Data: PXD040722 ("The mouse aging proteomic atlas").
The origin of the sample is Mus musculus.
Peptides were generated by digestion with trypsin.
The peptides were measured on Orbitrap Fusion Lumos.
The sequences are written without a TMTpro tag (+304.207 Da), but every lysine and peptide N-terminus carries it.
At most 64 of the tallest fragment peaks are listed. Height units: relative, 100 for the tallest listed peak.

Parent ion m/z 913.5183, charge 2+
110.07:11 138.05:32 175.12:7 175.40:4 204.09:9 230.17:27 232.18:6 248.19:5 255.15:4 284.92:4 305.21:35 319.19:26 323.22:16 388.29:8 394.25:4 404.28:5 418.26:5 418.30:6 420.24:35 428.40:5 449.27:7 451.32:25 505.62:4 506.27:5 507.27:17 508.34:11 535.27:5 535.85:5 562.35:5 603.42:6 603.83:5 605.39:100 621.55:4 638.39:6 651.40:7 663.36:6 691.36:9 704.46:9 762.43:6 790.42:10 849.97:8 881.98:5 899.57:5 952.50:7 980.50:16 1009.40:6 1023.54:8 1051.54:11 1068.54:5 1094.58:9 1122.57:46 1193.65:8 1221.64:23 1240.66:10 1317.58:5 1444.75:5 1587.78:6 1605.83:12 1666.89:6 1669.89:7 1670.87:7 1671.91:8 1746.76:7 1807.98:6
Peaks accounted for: y1 (451.32), y2 (508.34), y3 (605.39), y4 (704.46), b1 (420.24), b2 (507.27), b4 (691.36), b5 (790.42), b6 (980.50), b7 (1051.54), b8 (1122.57), b9 (1221.64), a4 (663.36), a5 (762.43), a6 (952.50), a7 (1023.54), a8 (1094.58), a9 (1193.65), intact tag (305.21)
Candidate peptides:
#1 DSPSVW[+3.9949]AAVPGK: highly likely
Elemental formula: C70[13C]14H134N16[15N]4O24; Theoretical neutral mass: 1825.0231 Da; Precursor error: -0.6 ppm; Cleavages seen: 10 of 11; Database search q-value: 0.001; Organism: Mus musculus